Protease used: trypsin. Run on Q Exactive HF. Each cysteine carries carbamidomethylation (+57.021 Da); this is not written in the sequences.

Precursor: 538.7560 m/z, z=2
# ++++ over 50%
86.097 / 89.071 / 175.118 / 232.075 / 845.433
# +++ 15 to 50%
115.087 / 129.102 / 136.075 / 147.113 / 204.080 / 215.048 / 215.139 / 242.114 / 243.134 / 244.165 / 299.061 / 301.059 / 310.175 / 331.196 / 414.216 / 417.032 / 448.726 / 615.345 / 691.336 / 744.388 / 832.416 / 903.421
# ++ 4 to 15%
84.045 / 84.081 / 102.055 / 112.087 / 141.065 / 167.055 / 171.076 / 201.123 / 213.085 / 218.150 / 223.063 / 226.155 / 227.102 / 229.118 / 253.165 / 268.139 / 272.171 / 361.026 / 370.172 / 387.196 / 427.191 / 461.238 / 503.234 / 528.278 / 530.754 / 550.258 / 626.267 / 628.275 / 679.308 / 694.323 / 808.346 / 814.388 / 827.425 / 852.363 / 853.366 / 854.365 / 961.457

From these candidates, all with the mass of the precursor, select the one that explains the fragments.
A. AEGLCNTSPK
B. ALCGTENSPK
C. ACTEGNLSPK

C, which is ACTEGNLSPK. Matched b and y ions per candidate: 4 for A, 4 for B and 8 for C.

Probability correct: 0.99
Assigned peaks: y1 at 147.11, y2 at 244.17, y3 at 331.20, y6 at 615.35, y7 at 744.39, y8 at 845.43, y9^2+ at 503.23, b2 at 232.08, y1-H2O at 129.10, y2-H2O at 226.16, y8-H2O at 827.43, y8-H2O^2+ at 414.22, a2 at 204.08, immonium E-H2O at 84.05, immonium K-NH3 at 84.08, immonium L/I at 86.10, immonium E at 102.06